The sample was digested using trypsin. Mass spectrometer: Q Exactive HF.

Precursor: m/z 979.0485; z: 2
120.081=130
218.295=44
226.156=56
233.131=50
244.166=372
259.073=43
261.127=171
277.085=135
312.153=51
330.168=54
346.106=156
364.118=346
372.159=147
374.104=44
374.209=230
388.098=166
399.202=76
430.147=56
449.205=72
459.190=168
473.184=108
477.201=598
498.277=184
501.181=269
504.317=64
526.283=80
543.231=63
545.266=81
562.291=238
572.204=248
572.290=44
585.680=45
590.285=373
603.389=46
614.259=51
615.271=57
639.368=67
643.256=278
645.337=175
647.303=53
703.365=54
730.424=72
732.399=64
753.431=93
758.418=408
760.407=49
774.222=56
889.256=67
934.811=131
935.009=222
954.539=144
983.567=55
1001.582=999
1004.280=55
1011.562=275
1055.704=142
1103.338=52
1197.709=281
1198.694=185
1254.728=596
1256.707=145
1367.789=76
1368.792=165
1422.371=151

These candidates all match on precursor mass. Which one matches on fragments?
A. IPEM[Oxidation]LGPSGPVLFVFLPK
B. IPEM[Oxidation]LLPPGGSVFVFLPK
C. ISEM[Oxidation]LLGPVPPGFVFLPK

Answer C: ISEM[Oxidation]LLGPVPPGFVFLPK.

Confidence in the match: almost certain, 99%
Fragment matches: 120.081 immonium F, 226.156 y2-H2O, 244.166 y2, 312.153 b3-H2O, 330.168 b3, 346.106 SEM[Oxidation]-H2O internal, 364.118 SEM[Oxidation] internal, 374.209 M[Oxidation]LL internal, 399.202 PPGF internal, 449.205 a4, 459.190 b4-H2O, 477.201 b4, 504.317 y4, 562.291 a5, 590.285 b5, 603.389 y5, 639.368 b6-CH4SO, 645.337 PPGFVF internal, 703.365 b6, 1001.582 y9, 1197.709 y11, 1254.728 y12, 1367.789 y13